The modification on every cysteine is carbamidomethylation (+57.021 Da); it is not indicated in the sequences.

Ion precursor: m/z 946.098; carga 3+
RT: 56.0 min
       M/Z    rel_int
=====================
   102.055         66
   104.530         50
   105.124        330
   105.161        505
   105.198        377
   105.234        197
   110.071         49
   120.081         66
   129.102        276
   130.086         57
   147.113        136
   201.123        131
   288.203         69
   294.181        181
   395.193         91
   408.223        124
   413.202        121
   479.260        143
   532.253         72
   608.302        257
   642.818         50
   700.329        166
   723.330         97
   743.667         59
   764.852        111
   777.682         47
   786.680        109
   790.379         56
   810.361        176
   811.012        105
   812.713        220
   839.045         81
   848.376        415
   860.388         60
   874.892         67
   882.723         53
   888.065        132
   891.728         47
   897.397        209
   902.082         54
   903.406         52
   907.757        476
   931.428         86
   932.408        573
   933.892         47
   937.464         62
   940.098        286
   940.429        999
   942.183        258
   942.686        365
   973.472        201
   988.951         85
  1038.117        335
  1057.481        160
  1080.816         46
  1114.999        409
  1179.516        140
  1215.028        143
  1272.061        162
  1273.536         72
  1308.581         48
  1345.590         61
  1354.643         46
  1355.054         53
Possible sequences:
  DIGDINRTNERDEGYDLHDEANFK [very strong, 99%]
Formula: C118H178N36O46
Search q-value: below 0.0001
Observed mass: 2835.272 Da
Residues the ladder does not order: I2-R11, G14-Y15
Assignments:
ion	m/z
parent-NH3+++	940.429
b16++	932.408
y23+++	907.757
b19++	1114.999
parent-H2O+++	940.098
y1-H2O+	129.102
y5+	608.302
y8+	973.472
y2+	294.181
b12++	700.329
b22++	1272.061
b18++	1057.481
y4+	479.260
b21++	1215.028
b20++	1179.516
y1+	147.113
a2+	201.123
y3+	408.223
b13++	764.852
y6+	723.330
b17++	988.951
b15++	874.892
F immonium	120.081
E immonium	102.055
b23++	1345.590
y7+	860.388
y1-NH3+	130.086
b11++	642.818
H immonium	110.071
y11+	1308.581

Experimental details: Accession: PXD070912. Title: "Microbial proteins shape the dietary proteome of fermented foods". Sample conditions: material: tempeh; extract: SDS lysate, S-Trap tryptic peptides. Proteins were proteolysed with trypsin. MS2 spectra: HCD, acquired on Orbitrap Exploris 480.